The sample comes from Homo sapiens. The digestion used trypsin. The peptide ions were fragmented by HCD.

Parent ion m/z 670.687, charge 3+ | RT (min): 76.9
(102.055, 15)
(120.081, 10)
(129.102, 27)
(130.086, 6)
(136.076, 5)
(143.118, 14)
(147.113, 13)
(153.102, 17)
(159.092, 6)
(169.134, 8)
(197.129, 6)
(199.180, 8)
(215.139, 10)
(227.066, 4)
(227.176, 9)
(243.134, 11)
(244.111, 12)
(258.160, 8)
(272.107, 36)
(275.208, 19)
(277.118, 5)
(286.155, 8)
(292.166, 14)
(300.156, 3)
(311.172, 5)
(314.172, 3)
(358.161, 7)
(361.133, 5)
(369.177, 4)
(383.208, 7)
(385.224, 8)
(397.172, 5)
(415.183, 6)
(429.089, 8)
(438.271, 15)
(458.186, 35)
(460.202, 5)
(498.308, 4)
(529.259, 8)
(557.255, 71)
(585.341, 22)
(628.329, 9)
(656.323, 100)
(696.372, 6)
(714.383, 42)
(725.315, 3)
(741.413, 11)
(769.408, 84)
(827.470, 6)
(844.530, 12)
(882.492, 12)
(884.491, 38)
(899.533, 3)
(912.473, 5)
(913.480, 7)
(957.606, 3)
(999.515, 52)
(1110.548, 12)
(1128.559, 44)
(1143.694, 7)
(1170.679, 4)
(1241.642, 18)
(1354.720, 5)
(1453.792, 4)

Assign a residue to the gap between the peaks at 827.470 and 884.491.
Subtraction gives 57.021, which matches the residue mass of glycine (G) (57.021).

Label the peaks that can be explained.
| m/z | ion |
|---|---|
| 656.323 | b5 |
| 769.408 | b6 |
| 557.255 | b4 |
| 999.515 | y8 |
| 1128.559 | y9 |
| 714.383 | y5 |
| 884.491 | y7 |
| 272.107 | b2 |
| 458.186 | b3 |
| 129.102 | y1-H2O |
| 585.341 | y4 |
| 275.208 | y2 |
| 1241.642 | y10 |
| 102.055 | imm(E) |
| 438.271 | y3 |
| 292.166 | int YK |
| 147.113 | y1 |
| 1110.548 | y9-H2O |
| 882.492 | b7 |
| 244.111 | a2 |
| 243.134 | int LE |
| 741.413 | a6 |
| 120.081 | imm(F) |
| 215.139 | int LE-CO |
| 227.176 | int LL |
| 628.329 | a5 |
| 286.155 | int WV |
| 258.160 | int WV-CO |
| 385.224 | int WVV |
| 529.259 | a4 |
| 199.180 | int LL-CO |
| 358.161 | int LED |
| 415.183 | int LEDG |
| 696.372 | y5-H2O |
| 159.092 | imm(W) |
| 130.086 | y1-NH3 |
| 827.470 | y6 |
| 1354.720 | y11 |
| 136.076 | imm(Y) |
| 277.118 | int EF |
| 498.308 | int WVVL |
| 1453.792 | y12 |
| 300.156 | int GIE |

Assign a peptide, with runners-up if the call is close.
(carb)-PMWVVLLEDGIEFYKK [firm, 99%]

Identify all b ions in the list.
b2, b3, b4, b5, b6 and b7.

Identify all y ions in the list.
y1, y2, y3, y4, y5, y6, y7, y8, y9, y10, y11 and y12.

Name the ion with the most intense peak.
You are looking at b5 at m/z 656.323, which corresponds to the first 5 residues (PMWVV), charge 1+.